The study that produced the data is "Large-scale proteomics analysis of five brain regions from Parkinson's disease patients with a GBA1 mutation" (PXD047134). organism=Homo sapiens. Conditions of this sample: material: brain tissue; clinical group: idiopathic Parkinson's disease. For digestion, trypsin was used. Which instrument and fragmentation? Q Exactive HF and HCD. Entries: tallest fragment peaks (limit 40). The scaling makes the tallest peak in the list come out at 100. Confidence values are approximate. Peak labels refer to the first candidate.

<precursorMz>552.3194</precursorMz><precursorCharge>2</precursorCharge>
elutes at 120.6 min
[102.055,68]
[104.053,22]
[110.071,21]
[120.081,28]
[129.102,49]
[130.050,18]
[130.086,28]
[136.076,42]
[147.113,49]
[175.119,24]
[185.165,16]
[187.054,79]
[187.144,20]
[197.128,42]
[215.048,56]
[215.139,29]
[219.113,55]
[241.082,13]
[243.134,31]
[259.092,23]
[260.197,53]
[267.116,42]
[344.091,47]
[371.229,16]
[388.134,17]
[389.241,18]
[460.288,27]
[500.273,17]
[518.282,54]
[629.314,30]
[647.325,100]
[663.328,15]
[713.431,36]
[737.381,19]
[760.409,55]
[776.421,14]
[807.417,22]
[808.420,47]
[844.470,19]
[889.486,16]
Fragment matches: 147.11 y1 +K; 663.33 y6; 776.42 y7 +L; 889.49 y8 +L; 215.14 b2 +LT; 129.10 y1-H2O; 130.09 y1-NH3; 197.13 b2-H2O; 187.14 a2
Peptide: LTLLDLSSNK (0.90)
Modified residues: none; Formula: C48H86N12O17; Calculated mass: 1102.6234 Da; Precursor mass error: +0.8 ppm; Backbone bonds with an ion: 4 of 9; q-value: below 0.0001; Protein: Amphoterin-induced protein 1 (AMIGO1, Q86WK6); Residues: 187-196; Organism: Homo sapiens; Neutral mass: 1102.624 Da; Residues the ladder does not order: L1-T2, D5-N9